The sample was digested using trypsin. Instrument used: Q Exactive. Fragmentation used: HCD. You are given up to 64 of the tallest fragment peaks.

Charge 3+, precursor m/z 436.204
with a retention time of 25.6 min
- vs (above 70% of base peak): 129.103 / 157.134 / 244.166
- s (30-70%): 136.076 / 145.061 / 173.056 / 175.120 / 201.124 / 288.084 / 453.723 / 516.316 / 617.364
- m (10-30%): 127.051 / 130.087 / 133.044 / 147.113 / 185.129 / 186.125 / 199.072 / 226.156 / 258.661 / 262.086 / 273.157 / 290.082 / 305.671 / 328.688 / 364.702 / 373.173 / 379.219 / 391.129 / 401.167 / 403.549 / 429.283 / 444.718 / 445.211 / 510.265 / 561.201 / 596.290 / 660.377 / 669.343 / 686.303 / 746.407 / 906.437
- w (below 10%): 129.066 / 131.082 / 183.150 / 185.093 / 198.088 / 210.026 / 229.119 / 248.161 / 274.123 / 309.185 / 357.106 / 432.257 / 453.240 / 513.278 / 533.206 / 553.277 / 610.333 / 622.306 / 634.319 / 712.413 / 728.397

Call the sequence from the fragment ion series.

The precursor m/z of 436.204 at charge 3+ translates to a neutral mass of 1305.590 Da.

y ladder, starting at 19.018 for water plus a proton, read from the C-terminus:
y1 147.113: +128.095 = K
y2 244.166: +97.053 = P
y4 429.283: +185.117 = perhaps G + K (order unknown)
y5 516.316: +87.033 = S
y6 617.364: +101.048 = T
y7 746.407: +129.043 = E
y8 906.437: +160.030 = C(+57.02)
Mass difference, last y ion to MH+: 400.16 = a stretch of undetermined residues

The b series goes from the N-terminus, and its starting value is a proton (1.007):
b2 173.056: +172.049 = perhaps D + G (order unknown)
b3 288.084: +115.028 = D
b4 401.167: +113.083 = L/I
b5 561.201: +160.034 = C(+57.02)

Combined: <172.049>DLC[Carbamidomethyl]ETS<185.117>PK. These steps give only the mass of each gap. Each L may be isoleucine.

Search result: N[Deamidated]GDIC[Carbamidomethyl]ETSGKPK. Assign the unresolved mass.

The gap of 172.049 is N[Deamidated]G, calculated 172.048.
The gap of 185.117 is GK, calculated 185.116.
The peptide's calculated mass is 1305.587 Da.

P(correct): 99%
Fragment matches: y1-H2O at 129.10, y1-NH3 at 130.09, Imm-C(cam) at 133.04, a2 at 145.06, y1 at 147.11, b2 at 173.06, int. GK at 186.13, int. DI-CO at 201.12, y2-H2O at 226.16, int. DI at 229.12, y2 at 244.17, y5²⁺ at 258.66, int. C[Carbamidomethyl]E-CO at 262.09, int. SGK at 273.16, int. IC[Carbamidomethyl] at 274.12, b3 at 288.08, int. C[Carbamidomethyl]E at 290.08, y6²⁺ at 309.19, y7-H2O²⁺ at 364.70, a4 at 373.17, int. C[Carbamidomethyl]ET at 391.13, b4 at 401.17, y4 at 429.28, y8-H2O²⁺ at 444.72, y8-NH3²⁺ at 445.21, y8²⁺ at 453.72, y9²⁺ at 510.27, y5 at 516.32, a5 at 533.21, b5 at 561.20, y11²⁺ at 596.29, y6 at 617.36, y7-H2O at 728.40, y7 at 746.41, y8 at 906.44